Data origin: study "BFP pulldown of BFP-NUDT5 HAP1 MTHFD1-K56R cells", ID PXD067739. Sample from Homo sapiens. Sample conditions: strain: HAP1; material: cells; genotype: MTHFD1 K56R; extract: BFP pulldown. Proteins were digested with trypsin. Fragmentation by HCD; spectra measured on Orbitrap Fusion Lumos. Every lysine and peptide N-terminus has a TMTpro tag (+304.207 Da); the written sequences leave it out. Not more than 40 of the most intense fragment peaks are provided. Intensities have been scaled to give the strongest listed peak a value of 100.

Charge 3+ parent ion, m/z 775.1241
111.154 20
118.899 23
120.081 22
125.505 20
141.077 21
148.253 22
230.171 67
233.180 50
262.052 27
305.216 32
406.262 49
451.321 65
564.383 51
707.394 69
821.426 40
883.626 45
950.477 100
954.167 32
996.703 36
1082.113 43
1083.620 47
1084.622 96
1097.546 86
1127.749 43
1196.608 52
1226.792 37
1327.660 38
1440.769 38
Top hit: TTAENEFVMLKK 99%
Modifications: only the fixed ones
Chemical formula: C86[13C]21H178N18[15N]6O29S
Calculated monoisotopic mass: 2322.3439 Da
Precursor error: +2.8 ppm
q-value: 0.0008
Protein match: Keratin, type II cytoskeletal 5 (KRT5, P13647)
Position in protein: 266-277
Taxon: Homo sapiens
Ion assignments: 120.081 F immonium, 305.216 whole tag, 406.262 b1, 451.321 y1, 564.383 y4++, 707.394 b4, 821.426 b5, 883.626 y2, 950.477 b6, 996.703 y3, 1097.546 b7, 1127.749 y4, 1196.608 b8, 1226.792 y5, 1327.660 b9